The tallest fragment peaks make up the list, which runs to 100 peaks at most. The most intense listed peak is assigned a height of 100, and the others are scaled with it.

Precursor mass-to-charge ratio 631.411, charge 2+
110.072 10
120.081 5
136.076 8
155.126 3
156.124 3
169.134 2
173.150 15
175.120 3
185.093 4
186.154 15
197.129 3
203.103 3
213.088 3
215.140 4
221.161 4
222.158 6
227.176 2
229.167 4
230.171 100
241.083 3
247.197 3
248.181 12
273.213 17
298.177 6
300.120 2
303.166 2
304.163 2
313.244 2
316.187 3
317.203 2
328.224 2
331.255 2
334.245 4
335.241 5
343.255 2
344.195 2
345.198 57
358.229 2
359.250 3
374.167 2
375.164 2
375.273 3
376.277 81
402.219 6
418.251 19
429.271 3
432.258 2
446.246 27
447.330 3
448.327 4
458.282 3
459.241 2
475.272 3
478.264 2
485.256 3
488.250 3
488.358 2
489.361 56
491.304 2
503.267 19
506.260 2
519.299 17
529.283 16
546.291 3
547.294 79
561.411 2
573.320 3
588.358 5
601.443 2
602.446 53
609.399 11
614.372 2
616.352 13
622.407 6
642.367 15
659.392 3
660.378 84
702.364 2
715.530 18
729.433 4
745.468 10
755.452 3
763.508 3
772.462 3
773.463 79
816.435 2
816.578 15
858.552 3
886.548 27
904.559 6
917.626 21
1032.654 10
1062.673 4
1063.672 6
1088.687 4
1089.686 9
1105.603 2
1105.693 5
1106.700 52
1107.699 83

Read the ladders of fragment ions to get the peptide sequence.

The precursor sits at m/z 631.411 with charge 2+, so the neutral mass is 1260.807 Da.

Beginning at water plus a proton (19.018), read the y ions from the C-terminus:
y1 376.277: +357.259 = K(+229.16)
y2 489.361: +113.084 = L/I
y3 602.446: +113.085 = L/I
y4 715.530: +113.084 = L/I
y5 816.578: +101.048 = T
y6 917.626: +101.048 = T
Beyond the last y ion, up to the whole peptide (MH+): 344.19 = perhaps D, after taking off the terminal +229.16

b ions, from the N-terminus, starting at a proton (1.007):
b1 345.198: +344.191 = perhaps D, after taking off the terminal +229.16
b2 446.246: +101.048 = T
b3 547.294: +101.048 = T
b4 660.378: +113.084 = L/I
b5 773.463: +113.085 = L/I
b6 886.548: +113.085 = L/I
Taking water and the last b ion from MH+ leaves 357.26 = K(+229.16)

Together the steps give <gap 344.191>TTLLLK(+229.16), with each open stretch written as its mass. L = Leu or Ile.

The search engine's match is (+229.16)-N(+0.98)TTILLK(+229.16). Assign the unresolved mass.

Gap 344.191 -> (+229.16)-N(+0.98) (344.190)
Whole peptide: calculated 1260.806 Da, measured 1260.807.

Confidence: confident, 99%
Fragment assignments:
- 376.277: y1
- 489.361: y2
- 602.446: y3
- 715.530: y4
- 816.578: y5
- 917.626: y6
- 345.198: b1
- 446.246: b2
- 547.294: b3
- 660.378: b4
- 773.463: b5
- 886.548: b6
- 359.250: y1-NH3
- 529.283: b3-H2O
- 642.367: b4-H2O
- 755.452: b5-H2O
- 317.203: a1
- 418.251: a2
- 519.299: a3
- 745.468: a5
- 858.552: a6
- 622.407: parent-H2O++
- 185.093: TT-H2O internal
- 197.129: TI-H2O internal
- 203.103: TT internal
- 215.140: TI internal
- 227.176: IL internal
- 298.177: TTI-H2O internal
- 316.187: TTI internal
- 328.224: TIL internal
- 429.271: TTIL internal
- 230.171: tag ion